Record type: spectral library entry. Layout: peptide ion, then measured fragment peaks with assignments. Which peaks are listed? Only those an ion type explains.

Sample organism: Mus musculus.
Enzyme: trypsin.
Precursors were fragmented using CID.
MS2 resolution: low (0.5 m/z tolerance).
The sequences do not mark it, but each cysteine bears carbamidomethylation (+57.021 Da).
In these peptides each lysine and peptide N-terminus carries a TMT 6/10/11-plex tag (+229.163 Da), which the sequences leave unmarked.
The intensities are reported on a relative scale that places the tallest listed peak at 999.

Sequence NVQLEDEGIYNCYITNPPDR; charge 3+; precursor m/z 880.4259
466.3 73 <y4-H2O>, 484.2 999 <y4>, 485.3 233 <y4 13C>, 598.2 135 <y5>
684.4 57 <b4>, 699.3 137 <y6>, 700.3 41 <y6 13C>, 812.4 46 <y7>
813.4 92 <b5>, 824.3 86 <b12-H2O++ or b12-NH3++>, 833.2 177 <b12++>, 914.7 148 <b13++>
928.3 49 <b6>, 957.5 62 <y8-H2O>, 971.3 793 <b14++>, 1021.9 206 <b15++>
1057.5 64 <b7>, 1058.5 49 <b7 13C>, 1069.9 407 <b16-H2O++>, 1078.6 114 <b16++>
1114.5 52 <b8>, 1227.6 195 <b9>, 1228.6 126 <b9 13C>, 1390.7 69 <b10>
1391.7 67 <b10 13C>, 1504.6 41 <b11>
Certainty: very high

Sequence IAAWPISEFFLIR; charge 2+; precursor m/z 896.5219
315.3 122 <a1>, 343.3 341 <b1>, 414.3 507 <b2>, 415.3 82 <b2 13C>
485.2 999 <b3>, 486.3 349 <b3 13C>, 643.2 271 <a4>, 671.3 916 <b4>
695.2 216 <y5>, 881.2 88 <b6>, 1097.5 132 <b8>, 1121.4 873 <y9>
1307.5 196 <y10>, 1378.6 116 <y11>, 1449.6 192 <y12>
Certainty: very high

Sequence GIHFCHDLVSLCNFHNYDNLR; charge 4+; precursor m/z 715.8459
402.1 232 <y3>, 422.8 129 <b5++>, 466.2 202 <y7++ or b10+++>, 537.1 321 <b3>
548.8 999 <b7++>, 595.0 140 <b13+++>, 605.3 530 <b8++>, 654.8 426 <b9++>
673.1 434 <y16+++>, 680.3 349 <y5>, 684.2 263 <b4>, 698.2 141 <b10++>
727.8 201 <b16+++>, 733.2 126 <y11++>, 745.9 154 <b11-H2O++>, 775.4 346 <y18+++>
777.0 513 <y12++>, 794.2 350 <y6>, 795.2 135 <y6 13C>, 820.5 590 <b18+++>
826.9 340 <y13++>, 844.2 157 <b5>, 883.1 634 <y14++>, 891.6 173 <b13++>
931.2 223 <y7>, 940.7 530 <y15++>, 965.8 228 <b14++>, 1009.1 378 <y16++>
Certainty: very high

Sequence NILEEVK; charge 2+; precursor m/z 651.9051
344.2 253 <b1>, 376.3 388 <y1>, 457.2 346 <b2>, 475.3 335 <y2>
570.3 209 <b3>, 604.2 259 <y3>, 643.0 999 <prec-H2O++>, 699.3 291 <b4>
733.2 302 <y4>, 828.3 360 <b5>, 846.4 429 <y5>, 927.4 254 <b6>
959.6 229 <y6>
Certainty: very high

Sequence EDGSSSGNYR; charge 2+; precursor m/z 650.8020
321.2 37 <y2-NH3>, 331.2 61 <a1>, 359.2 163 <b1>, 435.2 37 <y3-NH3>
474.3 902 <b2>, 475.3 54 <b2 13C>, 531.2 41 <b3>, 596.2 55 <y5>
618.1 109 <b4>, 641.8 720 <prec-H2O++>, 683.1 32 <y6>, 687.1 33 <b5-H2O>
705.2 99 <b5>, 792.3 107 <b6>, 827.4 999 <y8>, 924.3 39 <y9-H2O>
942.4 262 <y9>, 963.3 235 <b8>, 1126.3 120 <b9>, 1127.2 47 <b9 13C>
Certainty: very high